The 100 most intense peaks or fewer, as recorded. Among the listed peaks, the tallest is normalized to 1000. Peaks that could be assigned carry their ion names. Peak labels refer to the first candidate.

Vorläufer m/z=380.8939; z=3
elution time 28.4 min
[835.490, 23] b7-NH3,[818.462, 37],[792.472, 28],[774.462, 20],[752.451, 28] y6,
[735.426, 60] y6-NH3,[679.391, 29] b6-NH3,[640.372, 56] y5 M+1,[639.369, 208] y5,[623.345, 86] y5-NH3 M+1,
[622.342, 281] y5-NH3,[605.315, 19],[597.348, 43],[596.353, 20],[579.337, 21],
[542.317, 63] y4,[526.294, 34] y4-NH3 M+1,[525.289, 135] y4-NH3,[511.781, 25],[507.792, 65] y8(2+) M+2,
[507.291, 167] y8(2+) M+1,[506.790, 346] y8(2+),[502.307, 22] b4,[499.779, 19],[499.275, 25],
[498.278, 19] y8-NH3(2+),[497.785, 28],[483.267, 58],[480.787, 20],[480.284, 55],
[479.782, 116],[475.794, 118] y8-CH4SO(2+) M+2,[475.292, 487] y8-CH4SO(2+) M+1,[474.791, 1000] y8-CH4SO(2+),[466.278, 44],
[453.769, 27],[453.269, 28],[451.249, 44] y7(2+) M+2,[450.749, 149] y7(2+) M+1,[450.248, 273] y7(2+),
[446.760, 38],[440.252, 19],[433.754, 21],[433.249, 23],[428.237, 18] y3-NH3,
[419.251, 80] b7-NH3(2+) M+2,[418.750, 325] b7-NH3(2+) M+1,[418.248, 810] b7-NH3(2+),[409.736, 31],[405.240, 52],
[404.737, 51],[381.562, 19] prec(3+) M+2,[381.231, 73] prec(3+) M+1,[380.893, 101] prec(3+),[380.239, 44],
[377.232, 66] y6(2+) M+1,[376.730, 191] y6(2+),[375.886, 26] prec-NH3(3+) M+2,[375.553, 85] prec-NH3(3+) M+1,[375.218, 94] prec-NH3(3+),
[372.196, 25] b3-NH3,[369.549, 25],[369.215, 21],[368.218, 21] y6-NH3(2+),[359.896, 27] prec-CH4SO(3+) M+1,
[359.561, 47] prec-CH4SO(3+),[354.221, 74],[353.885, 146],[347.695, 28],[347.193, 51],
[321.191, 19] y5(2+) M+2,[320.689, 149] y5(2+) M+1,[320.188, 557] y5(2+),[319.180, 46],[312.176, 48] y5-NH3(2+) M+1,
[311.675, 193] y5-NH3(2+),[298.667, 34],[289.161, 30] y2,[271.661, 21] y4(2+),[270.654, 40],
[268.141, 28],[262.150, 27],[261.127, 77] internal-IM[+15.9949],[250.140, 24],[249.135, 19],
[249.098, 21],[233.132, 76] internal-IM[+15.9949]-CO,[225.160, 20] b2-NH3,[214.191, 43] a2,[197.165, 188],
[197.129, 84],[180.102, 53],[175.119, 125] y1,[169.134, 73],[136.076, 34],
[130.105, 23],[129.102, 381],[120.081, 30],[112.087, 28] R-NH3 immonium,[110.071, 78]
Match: KIM[+15.9949]LPPRNR
Posterior probability: 99%
PTMs: oxidation on M3 | Calculated monoisotopic mass: 1139.6597 Da | Precursor mass error: +0.1 ppm | Bonds covered: 7 of 8 | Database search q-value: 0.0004 | Source protein: V-type proton ATPase catalytic subunit A (ATP6V1A, P38606) | Protein positions: 165-173 | Protein's organism: Homo sapiens | Order not fixed by the main ion series: P6-R7

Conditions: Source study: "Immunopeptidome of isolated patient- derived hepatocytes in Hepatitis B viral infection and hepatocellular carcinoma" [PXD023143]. The material is from Homo sapiens. Experimental condition: extract: HLA-I bound peptides (immunoprecipitation). No enzymatic digestion preceded the measurement of these peptides. Instrument and fragmentation method: Orbitrap Fusion Lumos, HCD.